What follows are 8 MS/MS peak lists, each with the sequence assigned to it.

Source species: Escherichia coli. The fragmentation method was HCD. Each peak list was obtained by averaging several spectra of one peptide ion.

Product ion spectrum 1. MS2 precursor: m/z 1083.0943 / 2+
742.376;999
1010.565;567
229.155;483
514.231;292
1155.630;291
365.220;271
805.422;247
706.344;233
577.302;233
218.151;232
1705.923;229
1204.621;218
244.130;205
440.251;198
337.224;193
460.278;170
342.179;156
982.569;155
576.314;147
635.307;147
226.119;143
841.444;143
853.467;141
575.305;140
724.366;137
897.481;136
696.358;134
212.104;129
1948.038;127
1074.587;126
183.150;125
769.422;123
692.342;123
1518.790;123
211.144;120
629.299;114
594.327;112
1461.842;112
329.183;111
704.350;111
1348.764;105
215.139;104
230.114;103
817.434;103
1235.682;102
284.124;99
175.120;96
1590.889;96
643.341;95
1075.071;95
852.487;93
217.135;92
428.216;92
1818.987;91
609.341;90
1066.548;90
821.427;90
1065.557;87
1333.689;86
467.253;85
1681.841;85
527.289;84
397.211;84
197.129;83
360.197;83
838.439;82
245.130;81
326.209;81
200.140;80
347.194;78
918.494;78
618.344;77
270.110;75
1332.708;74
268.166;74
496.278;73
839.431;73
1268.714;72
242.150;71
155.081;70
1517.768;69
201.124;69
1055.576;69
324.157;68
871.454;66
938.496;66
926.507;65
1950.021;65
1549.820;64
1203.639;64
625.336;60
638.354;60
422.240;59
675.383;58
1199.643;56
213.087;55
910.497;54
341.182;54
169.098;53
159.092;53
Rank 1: LQRELEQLPQLLEDLEAK - 99%
Intensity explained: 31%
Stretches of unproven order: L1-Q2, R3-E6, P9-Q10, A17-K18
Annotated peaks: y2-H2O at 200.14; y2-NH3 at 201.12; y2 at 218.15; b2 at 242.15; y3-H2O at 329.18; y3 at 347.19; y4 at 460.28; int(QREL) at 527.29; y5 at 575.31; b10-H2O²⁺ at 609.34; b10²⁺ at 618.34; int(PQLLED) at 696.36; y6 at 704.35; b6 at 769.42; y7 at 817.43; b14²⁺ at 853.47; b7 at 897.48; a8 at 982.57; b8 at 1010.57; p-NH3²⁺ at 1074.59; y10 at 1155.63; b10 at 1235.68; y11 at 1268.71; b11 at 1348.76; b12 at 1461.84; b13 at 1590.89; b14 at 1705.92; b15 at 1818.99; b16 at 1948.04

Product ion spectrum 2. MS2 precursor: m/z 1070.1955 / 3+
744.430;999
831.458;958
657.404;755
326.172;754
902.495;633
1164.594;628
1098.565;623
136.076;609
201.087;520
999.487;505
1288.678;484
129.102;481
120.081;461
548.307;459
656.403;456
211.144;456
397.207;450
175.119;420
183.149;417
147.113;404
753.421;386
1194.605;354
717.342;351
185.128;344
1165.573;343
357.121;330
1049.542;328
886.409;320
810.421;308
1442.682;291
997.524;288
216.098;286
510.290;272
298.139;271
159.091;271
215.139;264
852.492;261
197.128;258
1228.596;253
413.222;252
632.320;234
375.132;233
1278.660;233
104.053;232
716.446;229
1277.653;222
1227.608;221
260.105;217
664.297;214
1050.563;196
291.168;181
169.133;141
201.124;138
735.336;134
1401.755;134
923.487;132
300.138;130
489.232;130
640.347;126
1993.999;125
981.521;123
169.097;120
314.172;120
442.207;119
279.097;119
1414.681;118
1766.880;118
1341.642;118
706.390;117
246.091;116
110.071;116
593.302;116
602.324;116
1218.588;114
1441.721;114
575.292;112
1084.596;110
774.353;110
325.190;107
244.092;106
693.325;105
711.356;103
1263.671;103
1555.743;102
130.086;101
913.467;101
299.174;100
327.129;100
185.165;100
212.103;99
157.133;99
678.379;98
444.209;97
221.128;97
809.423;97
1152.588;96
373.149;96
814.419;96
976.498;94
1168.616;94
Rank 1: MDPARDTVLVEN[Deamidated]TPIDYLDFASPVSGLGSK - 90%
Intensity explained: 38%
Stretches of unproven order: M1-V8, N12-I15, D16-L18, D19-F20, P23-V24, S25-L27, G28-S29
Annotated peaks: imm M at 104.05; imm F at 120.08; y1-H2O at 129.10; y1-NH3 at 130.09; imm Y at 136.08; y1 at 147.11; y3 at 291.17; int(PID) at 326.17; int(PIDY) at 489.23; y6 at 548.31; int(PIDYL) at 602.32; int(PARDTV) at 640.35; int(PIDYLD) at 717.34; y8 at 744.43; y9-NH3 at 814.42; y9 at 831.46; b8 at 886.41; y10 at 902.50; b9 at 999.49; b10 at 1098.57; y12 at 1164.59; b11 at 1227.61; b11+i at 1228.60; y15 at 1555.74

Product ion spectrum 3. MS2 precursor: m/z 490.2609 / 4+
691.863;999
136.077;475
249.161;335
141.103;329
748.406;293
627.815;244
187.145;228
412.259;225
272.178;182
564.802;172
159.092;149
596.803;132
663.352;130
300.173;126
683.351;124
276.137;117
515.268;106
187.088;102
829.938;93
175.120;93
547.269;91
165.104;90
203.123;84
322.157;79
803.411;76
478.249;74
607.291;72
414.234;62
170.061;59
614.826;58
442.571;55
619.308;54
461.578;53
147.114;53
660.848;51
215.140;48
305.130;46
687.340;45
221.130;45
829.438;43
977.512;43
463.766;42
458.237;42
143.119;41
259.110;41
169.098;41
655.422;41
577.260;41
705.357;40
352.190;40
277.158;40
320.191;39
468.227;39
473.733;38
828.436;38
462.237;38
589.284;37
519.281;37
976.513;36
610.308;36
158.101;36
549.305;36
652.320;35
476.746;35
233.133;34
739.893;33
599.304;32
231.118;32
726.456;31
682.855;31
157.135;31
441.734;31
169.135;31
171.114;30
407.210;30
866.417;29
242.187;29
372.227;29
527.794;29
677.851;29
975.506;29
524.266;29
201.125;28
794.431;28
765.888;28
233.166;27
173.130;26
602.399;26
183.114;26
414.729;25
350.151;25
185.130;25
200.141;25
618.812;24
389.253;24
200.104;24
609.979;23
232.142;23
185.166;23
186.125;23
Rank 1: LWYIGPMFRHERPQK - 99%
Intensity explained: 38%
Stretches of unproven order: L1-W2, F8-R9, H10-R12, P13-Q14
Annotated peaks: imm Y at 136.08; y1 at 147.11; imm W at 159.09; a2 at 272.18; b2 at 300.17; y3 at 372.23; y10³⁺ at 442.57; y11³⁺ at 461.58; y8²⁺ at 549.31; y9²⁺ at 614.83; y10²⁺ at 663.35; y11-H2O²⁺ at 682.86; y11-NH3²⁺ at 683.35; y11²⁺ at 691.86; y12-NH3²⁺ at 739.89; y12²⁺ at 748.41; y6 at 794.43; y13²⁺ at 829.94

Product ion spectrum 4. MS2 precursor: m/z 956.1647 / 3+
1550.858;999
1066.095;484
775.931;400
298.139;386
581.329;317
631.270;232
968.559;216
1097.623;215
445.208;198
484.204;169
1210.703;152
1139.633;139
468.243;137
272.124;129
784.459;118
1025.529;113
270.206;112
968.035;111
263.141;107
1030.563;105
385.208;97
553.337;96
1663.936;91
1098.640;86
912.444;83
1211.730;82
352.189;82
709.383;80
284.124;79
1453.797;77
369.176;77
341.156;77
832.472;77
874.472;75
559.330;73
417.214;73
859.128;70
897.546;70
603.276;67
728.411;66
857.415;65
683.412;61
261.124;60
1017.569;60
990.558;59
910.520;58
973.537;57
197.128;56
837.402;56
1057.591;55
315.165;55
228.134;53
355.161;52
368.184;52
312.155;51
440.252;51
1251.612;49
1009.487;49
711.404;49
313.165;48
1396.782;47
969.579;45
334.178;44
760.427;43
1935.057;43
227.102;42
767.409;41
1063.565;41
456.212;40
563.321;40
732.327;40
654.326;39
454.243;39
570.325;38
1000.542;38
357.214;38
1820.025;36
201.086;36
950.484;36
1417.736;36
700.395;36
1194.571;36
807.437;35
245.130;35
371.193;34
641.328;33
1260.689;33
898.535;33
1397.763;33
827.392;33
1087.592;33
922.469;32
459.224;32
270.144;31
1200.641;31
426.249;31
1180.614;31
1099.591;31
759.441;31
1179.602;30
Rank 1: LN[Deamidated]VPEN[Deamidated]PIIPYIEGDGIGVDVTPAMLK - 90%
Intensity explained: 5%
Stretches of unproven order: L1-N6, P7-D15, G16-I17, V21-T22, P23-K27
Annotated peaks: y5 at 559.33; y11-H2O²⁺ at 563.32; y7 at 759.44; y8 at 874.47; p-NH3³⁺ at 950.48; y9 at 973.54; y10 at 1030.56; y21²⁺ at 1099.59; y12 at 1200.64

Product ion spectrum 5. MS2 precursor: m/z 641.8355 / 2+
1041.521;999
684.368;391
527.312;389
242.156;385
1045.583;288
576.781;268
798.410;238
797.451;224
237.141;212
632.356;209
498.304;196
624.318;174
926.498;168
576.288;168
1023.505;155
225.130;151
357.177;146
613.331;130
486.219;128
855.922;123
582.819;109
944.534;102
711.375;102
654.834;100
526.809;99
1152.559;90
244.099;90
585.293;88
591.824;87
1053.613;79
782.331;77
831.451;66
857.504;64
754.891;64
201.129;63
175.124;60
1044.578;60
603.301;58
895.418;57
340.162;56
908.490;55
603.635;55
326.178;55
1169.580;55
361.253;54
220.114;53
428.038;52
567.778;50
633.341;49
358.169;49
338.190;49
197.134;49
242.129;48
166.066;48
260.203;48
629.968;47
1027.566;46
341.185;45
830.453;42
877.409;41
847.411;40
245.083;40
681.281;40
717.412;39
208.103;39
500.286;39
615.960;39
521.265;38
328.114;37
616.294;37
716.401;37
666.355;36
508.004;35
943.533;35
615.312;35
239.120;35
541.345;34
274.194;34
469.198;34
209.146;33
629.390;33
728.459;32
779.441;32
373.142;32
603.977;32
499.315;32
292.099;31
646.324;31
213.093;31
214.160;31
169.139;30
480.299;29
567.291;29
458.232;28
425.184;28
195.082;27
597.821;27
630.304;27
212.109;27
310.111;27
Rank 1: LQDEIADHTLK - 99%
Intensity explained: 37%
Stretches of unproven order: H8-K11
Annotated peaks: b3 at 357.18; int(ADHT) at 425.18; a4 at 458.23; b4-NH3 at 469.20; y4-H2O at 480.30; b4 at 486.22; y4 at 498.30; y4+i at 499.32; y9²⁺ at 521.27; y10-H2O²⁺ at 576.29; y10-NH3²⁺ at 576.78; y10²⁺ at 585.29; y5 at 613.33; y6-H2O at 666.36; y6 at 684.37; y7-H2O at 779.44; y7 at 797.45; y8-H2O at 908.49; y8 at 926.50; y9 at 1041.52; y10-NH3 at 1152.56; y10 at 1169.58

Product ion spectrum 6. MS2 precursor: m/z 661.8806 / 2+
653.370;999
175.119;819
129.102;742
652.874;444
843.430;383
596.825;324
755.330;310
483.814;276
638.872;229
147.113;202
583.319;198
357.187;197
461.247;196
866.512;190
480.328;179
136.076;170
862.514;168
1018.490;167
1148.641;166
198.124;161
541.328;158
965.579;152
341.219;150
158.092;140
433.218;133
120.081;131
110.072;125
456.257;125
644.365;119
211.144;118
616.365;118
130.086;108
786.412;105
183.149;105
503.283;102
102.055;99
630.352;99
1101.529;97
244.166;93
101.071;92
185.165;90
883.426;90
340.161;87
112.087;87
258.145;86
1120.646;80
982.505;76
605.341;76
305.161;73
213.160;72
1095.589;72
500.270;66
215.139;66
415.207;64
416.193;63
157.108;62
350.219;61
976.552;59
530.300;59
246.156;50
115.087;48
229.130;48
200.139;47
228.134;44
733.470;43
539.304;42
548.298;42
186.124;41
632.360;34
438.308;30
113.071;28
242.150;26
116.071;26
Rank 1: LPLRGPVENTAR - 99%
Intensity explained: 47%
Stretches of unproven order: P6-V7
Annotated peaks: imm E at 102.06; imm R-NH3 at 112.09; y1-H2O at 157.11; y1-NH3 at 158.09; y1 at 175.12; a2 at 183.15; b2 at 211.14; y2-NH3 at 229.13; y2 at 246.16; y4 at 461.25; b4 at 480.33; y9²⁺ at 500.27; b10-H2O²⁺ at 530.30; b10²⁺ at 539.30; y10-NH3²⁺ at 548.30; y11-NH3²⁺ at 596.83; y11²⁺ at 605.34; p-H2O²⁺ at 652.87; p-NH3²⁺ at 653.37; b7 at 733.47; y7 at 786.41; y8 at 843.43; b8 at 862.51; b9 at 976.55; y9-NH3 at 982.51; y10-NH3 at 1095.59; a11 at 1120.65; b11 at 1148.64

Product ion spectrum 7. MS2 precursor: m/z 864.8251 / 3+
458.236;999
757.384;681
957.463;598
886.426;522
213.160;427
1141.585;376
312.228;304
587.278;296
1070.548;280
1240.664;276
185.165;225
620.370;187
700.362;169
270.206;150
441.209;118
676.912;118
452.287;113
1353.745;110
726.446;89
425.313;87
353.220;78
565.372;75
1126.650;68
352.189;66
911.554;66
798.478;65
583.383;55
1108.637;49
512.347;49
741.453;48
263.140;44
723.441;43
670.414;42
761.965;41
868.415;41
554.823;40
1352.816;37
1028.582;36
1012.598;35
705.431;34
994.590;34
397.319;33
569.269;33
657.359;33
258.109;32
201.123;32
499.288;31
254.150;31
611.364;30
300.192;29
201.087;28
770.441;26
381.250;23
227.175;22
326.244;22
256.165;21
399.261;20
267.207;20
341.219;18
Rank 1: LVVLSASAGITNLLVALAEGLEPGER - 99%
Intensity explained: 84%
Stretches of unproven order: L1-V2, P23-R26
Annotated peaks: a2 at 185.17; int(AE) at 201.09; int(LS) at 201.12; b2 at 213.16; int(LL) at 227.18; int(ALA) at 256.17; int(AEG) at 258.11; int(VLS) at 300.19; b3 at 312.23; int(LLV) at 326.24; int(NLL) at 341.22; a4 at 397.32; int(VVLS) at 399.26; b4 at 425.31; y4-NH3 at 441.21; y4 at 458.24; b5 at 512.35; b6-H2O at 565.37; y5-H2O at 569.27; b6 at 583.38; y5 at 587.28; b7 at 670.41; y6 at 700.36; b8-H2O at 723.44; b8 at 741.45; y7 at 757.38; b9 at 798.48; y8-H2O at 868.42; y8 at 886.43; b10 at 911.55; y9 at 957.46; b11-H2O at 994.59; b11 at 1012.60; y10 at 1070.55; b12-H2O at 1108.64; b12 at 1126.65; y11 at 1141.59; y12 at 1240.66; b14 at 1352.82; y13 at 1353.75

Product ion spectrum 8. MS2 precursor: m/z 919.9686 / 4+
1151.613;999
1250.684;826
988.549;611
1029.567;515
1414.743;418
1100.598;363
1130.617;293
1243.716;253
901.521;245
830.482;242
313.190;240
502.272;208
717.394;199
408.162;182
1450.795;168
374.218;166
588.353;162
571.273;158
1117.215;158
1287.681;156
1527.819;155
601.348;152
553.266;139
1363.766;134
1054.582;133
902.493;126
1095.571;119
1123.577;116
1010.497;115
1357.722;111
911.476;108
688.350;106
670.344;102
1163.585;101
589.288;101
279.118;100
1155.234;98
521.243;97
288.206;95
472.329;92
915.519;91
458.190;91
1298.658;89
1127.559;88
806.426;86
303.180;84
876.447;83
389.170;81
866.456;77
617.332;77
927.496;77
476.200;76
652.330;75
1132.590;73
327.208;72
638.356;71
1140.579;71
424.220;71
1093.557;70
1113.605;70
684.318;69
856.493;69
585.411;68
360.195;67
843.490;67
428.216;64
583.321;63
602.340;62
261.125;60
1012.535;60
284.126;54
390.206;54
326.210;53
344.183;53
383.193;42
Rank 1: MFELYPEQRAEGEILLDGDNILTNSQDIALLR - 90%
Intensity explained: 19%
Stretches of unproven order: M1-F2, P6-G12, E13-I21, S25-D27, A29-L30, L31-R32
Annotated peaks: b2 at 279.12; y2 at 288.21; b3 at 408.16; y4 at 472.33; b4 at 521.24; y5 at 585.41; b9-NH3²⁺ at 589.29; b5 at 684.32; y8 at 915.52; y17-NH3²⁺ at 927.50; y9-NH3 at 1012.54; y9 at 1029.57; y20²⁺ at 1113.61; y10 at 1130.62; y11 at 1243.72